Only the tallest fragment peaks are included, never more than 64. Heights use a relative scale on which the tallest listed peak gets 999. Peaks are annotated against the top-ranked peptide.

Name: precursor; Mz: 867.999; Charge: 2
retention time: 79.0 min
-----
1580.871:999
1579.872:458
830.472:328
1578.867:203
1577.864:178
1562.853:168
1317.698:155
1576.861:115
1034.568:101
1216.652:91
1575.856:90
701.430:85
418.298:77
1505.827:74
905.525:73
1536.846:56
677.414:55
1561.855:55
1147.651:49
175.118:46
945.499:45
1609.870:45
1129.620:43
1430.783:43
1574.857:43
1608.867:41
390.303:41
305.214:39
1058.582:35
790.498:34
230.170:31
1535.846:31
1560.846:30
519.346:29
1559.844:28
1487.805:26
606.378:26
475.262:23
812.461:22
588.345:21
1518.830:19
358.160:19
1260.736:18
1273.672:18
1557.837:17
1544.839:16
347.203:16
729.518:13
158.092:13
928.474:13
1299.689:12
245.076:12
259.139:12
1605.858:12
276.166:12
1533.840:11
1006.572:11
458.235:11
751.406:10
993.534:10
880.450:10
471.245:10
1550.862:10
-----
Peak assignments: 158.092: y1-17, 175.118: y1, 259.139: y2-17, 276.166: y2, 305.214: intact tag, 347.203: y3, 358.160: LDE internal, 390.303: a1, 418.298: b1, 458.235: y4-17, 471.245: LDEL internal, 475.262: y4, 519.346: b2, 588.345: y5, 606.378: b3, 677.414: b4, 701.430: y6, 790.498: b5, 812.461: y7-18, 830.472: y7, 905.525: b6, 928.474: y8-17, 945.499: y8, 1006.572: a7, 1034.568: b7, 1058.582: y9, 1129.620: y10, 1147.651: b8, 1216.652: y11, 1260.736: b9, 1299.689: y12-18, 1317.698: y12
Assignment: [TMTpro]-LTSALDELLQATR, confident
Chemical formula: C69[13C]7H132N18[15N]2O25
Monoisotopic mass: 1733.9848 Da
Share of listed intensity explained: 35%
Backbone bonds with an ion: 12 of 12
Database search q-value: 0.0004
Observed mass: 1733.983 Da

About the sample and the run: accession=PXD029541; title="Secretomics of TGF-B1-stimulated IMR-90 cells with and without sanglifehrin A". The sample comes from Homo sapiens. Recorded for this sample: strain: IMR-90; material: lung fibroblast culture supernatant (secretome); method: TMT multiplexed, Orbitrap Fusion Lumos; extract: tryptic peptides. Digestion enzyme: trypsin.